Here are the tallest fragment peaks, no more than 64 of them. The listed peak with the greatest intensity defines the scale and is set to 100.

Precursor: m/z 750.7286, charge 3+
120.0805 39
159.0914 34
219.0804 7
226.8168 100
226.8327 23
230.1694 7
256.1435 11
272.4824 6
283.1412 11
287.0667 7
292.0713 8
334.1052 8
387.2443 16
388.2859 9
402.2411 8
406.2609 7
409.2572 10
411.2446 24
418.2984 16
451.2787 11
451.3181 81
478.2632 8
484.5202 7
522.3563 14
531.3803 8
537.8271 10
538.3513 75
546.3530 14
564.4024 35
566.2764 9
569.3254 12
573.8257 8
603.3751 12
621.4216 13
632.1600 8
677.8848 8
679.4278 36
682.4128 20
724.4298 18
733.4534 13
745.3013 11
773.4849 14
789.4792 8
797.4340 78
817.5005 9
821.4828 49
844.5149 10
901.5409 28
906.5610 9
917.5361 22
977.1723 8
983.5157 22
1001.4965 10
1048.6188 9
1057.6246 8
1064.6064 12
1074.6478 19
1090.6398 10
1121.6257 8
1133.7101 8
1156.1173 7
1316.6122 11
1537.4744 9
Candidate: [+304.2071]-TYLDWM[+15.9949]ADLPWSK[+304.2071]
Estimated confidence: firm, 99%
Alternatives: none
Molecular formula: C93[13C]14H158N18[15N]4O28S
Precursor mass error: -2.1 ppm
Intensity explained: 41%
Bonds covered: 10 of 12
Protein's organism: Bdellovibrio bacteriovorus
Residues whose order the peaks leave open: M6-D8
Fragment matches: {"159.0914": "W immonium", "334.1052": "M[+15.9949]AD internal", "402.2411": "y4-H2O^2+", "406.2609": "b1", "411.2446": "y4^2+", "451.3181": "y1", "538.3513": "y2", "569.3254": "b2", "682.4128": "b3", "724.4298": "y3", "797.4340": "b4", "821.4828": "y4", "917.5361": "y5-NH3", "983.5157": "b5", "1316.6122": "b8"}

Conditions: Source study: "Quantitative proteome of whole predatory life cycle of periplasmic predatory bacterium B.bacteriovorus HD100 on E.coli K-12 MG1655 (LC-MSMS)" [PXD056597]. The sample was obtained from Bdellovibrio bacteriovorus HD100. Sample details: strain: HD100 and K-12 MG1655; material: cell pellet; genotype: wild type; medium: Ca/HEPES buffer. The sample was digested using trypsin. Recorded on Orbitrap Fusion Lumos.